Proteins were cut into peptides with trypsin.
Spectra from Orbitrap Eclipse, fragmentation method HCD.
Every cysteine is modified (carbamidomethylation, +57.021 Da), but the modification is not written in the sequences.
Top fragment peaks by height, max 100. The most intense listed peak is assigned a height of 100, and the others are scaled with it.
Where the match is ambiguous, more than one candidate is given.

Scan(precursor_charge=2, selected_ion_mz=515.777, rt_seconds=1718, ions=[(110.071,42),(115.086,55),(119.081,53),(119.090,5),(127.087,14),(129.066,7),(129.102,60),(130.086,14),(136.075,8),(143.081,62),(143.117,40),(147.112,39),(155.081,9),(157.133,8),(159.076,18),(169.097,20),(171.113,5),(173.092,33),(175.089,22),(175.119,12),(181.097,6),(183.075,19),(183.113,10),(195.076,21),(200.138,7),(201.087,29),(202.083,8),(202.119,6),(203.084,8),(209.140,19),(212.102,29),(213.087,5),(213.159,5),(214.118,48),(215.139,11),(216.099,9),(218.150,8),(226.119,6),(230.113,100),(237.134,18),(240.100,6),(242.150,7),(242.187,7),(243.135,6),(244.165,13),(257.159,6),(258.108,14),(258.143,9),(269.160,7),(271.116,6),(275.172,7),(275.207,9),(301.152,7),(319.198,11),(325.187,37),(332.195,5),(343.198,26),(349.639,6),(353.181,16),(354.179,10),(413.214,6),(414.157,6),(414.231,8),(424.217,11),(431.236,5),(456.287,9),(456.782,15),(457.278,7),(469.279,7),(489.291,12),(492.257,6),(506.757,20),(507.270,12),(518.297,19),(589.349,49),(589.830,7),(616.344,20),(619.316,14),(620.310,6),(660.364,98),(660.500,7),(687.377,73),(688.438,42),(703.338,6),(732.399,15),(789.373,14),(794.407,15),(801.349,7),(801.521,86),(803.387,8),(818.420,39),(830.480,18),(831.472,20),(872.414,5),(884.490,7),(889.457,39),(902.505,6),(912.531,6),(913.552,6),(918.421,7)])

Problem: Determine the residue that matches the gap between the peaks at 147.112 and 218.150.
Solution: Observed difference: 71.038. Matching residue: alanine (A). Residue mass: 71.037.

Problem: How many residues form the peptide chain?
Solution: Residues: 11.

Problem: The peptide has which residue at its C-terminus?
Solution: Lysine, symbol K.

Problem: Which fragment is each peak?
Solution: {"y1-H2O": 129.102, "y1-NH3": 130.086, "y1": 147.112, "a2": 173.092, "b2-H2O": 183.075, "y2-H2O": 200.138, "b2": 201.087, "internal-AAA": 214.118, "y2": 218.150, "a3": 230.113, "b3-H2O": 240.100, "internal-AGI": 242.150, "b3": 258.108, "internal-AQT": 301.152, "y3": 319.198, "b4-H2O": 353.181, "b5-H2O": 424.217, "precursor-NH3++": 507.270, "y5": 518.297, "y7": 660.364, "y9": 830.480, "y10-NH3": 884.490}

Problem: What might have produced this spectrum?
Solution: EAGIAAAQTAK
Probability: 99%
Other contenders: n/a

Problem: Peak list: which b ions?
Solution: b2 and b3.

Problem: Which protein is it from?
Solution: Uncharacterized protein C7orf50 homolog isoform X1 (CUNH7orf50, A0A9J7GY16), residues 79 to 89 (shared; other genes: 2).